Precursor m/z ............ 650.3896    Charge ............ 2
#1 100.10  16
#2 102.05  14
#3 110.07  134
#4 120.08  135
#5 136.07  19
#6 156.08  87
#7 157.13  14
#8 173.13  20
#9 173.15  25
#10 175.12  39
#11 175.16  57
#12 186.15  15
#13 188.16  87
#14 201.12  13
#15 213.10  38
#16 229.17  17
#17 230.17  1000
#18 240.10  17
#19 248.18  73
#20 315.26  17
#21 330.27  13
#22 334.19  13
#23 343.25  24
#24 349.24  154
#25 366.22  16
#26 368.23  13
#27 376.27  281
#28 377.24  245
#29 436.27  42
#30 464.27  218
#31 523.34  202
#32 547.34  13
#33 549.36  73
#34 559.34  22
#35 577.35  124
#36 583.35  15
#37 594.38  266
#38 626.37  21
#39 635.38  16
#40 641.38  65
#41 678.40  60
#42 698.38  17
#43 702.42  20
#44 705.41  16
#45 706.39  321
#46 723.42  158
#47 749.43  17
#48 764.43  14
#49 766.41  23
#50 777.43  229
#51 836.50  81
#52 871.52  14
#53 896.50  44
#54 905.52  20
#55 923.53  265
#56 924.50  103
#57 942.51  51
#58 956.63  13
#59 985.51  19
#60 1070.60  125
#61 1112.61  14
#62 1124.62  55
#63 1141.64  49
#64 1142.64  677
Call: [TMT6plex]-FSLEAFK[TMT6plex] (99%)
Precursor error: +0.5 ppm; Intensity explained: 69%; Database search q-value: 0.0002; Observed mass: 1298.765 Da; Order taken from the database: none
Ion assignments:
#1 100.10  16 (unknown)
#2 102.05  14 (imm E)
#3 110.07  134 (unknown)
#4 120.08  135 (imm F)
#5 136.07  19 (unknown)
#6 156.08  87 (unknown)
#7 157.13  14 (unknown)
#8 173.13  20 (int SL-CO)
#9 173.15  25 (unknown)
#10 175.12  39 (unknown)
#11 175.16  57 (unknown)
#12 186.15  15 (unknown)
#13 188.16  87 (unknown)
#14 201.12  13 (int SL)
#15 213.10  38 (unknown)
#16 229.17  17 (unknown)
#17 230.17  1000 (tag ion)
#18 240.10  17 (unknown)
#19 248.18  73 (unknown)
#20 315.26  17 (unknown)
#21 330.27  13 (unknown)
#22 334.19  13 (unknown)
#23 343.25  24 (unknown)
#24 349.24  154 (a1)
#25 366.22  16 (unknown)
#26 368.23  13 (unknown)
#27 376.27  281 (y1)
#28 377.24  245 (b1)
#29 436.27  42 (a2)
#30 464.27  218 (b2)
#31 523.34  202 (y2)
#32 547.34  13 (unknown)
#33 549.36  73 (a3)
#34 559.34  22 (b3-H2O)
#35 577.35  124 (b3)
#36 583.35  15 (unknown)
#37 594.38  266 (y3)
#38 626.37  21 (unknown)
#39 635.38  16 (unknown)
#40 641.38  65 (prec-H2O^2+)
#41 678.40  60 (a4)
#42 698.38  17 (unknown)
#43 702.42  20 (unknown)
#44 705.41  16 (y4-H2O)
#45 706.39  321 (b4)
#46 723.42  158 (y4)
#47 749.43  17 (a5)
#48 764.43  14 (unknown)
#49 766.41  23 (unknown)
#50 777.43  229 (b5)
#51 836.50  81 (y5)
#52 871.52  14 (unknown)
#53 896.50  44 (a6)
#54 905.52  20 (y6-H2O)
#55 923.53  265 (y6)
#56 924.50  103 (b6)
#57 942.51  51 (unknown)
#58 956.63  13 (unknown)
#59 985.51  19 (unknown)
#60 1070.60  125 (unknown)
#61 1112.61  14 (unknown)
#62 1124.62  55 (unknown)
#63 1141.64  49 (unknown)
#64 1142.64  677 (unknown)

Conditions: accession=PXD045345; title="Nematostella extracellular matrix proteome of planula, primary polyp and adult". The sample was taken from Nematostella vectensis. Sample conditions: material: decellularized mesoglea (extracellular matrix). Digestion: trypsin. Data acquired on Q Exactive.